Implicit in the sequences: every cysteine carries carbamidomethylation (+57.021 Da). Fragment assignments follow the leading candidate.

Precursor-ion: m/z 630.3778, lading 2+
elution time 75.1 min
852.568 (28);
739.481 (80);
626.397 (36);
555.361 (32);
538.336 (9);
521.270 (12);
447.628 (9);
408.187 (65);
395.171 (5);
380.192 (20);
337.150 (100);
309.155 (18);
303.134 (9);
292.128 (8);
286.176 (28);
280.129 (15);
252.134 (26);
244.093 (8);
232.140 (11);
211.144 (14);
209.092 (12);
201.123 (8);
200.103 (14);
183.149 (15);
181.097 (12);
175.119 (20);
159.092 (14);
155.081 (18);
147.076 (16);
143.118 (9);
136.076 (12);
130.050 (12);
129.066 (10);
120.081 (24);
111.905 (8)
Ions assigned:
* 175.119 = y1 +R
* 232.140 = y2 +G
* 555.361 = y5 +PII
* 626.397 = y6 +A
* 739.481 = y7 +L
* 852.568 = y8 +I
* 209.092 = b2 +[Gln->pyro-Glu]-QP
* 280.129 = b3 +A
* 337.150 = b4 +G
* 408.187 = b5 +A
* 521.270 = b6 +I
* 538.336 = y5-NH3
* 181.097 = a2
* 252.134 = a3
* 309.155 = a4
* 380.192 = a5
* 129.066 = internal AG
* 183.149 = internal PI-CO
* 200.103 = internal AGA
* 211.144 = internal PI
Ranked matches:
  [Gln->pyro-Glu]-QPAGAILAPIIGR, 0.99
Modifications: cyclisation to pyroglutamate on the N-terminus; Chemical formula: C58H98N16O15; Theoretical neutral mass: 1258.7398 Da; Intensity explained: 74%; Protein match: Cell shape-determining protein MreC (Synpcc7942_0299, Q31RI8); Measured neutral mass: 1258.741 Da; Order taken from the database: Q1-P2, P9-I11

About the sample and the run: Sample species: Synechococcus elongatus PCC 7942 = FACHB-805. Sample conditions: strain: PCC 7942; material: isolated thylakoid membranes; genotype: wild type; medium: BG11; treatment: growth light (40 µmol photons m-2 s-1); time: 14 days. Proteolytic enzyme: trypsin. Which instrument? Q Exactive.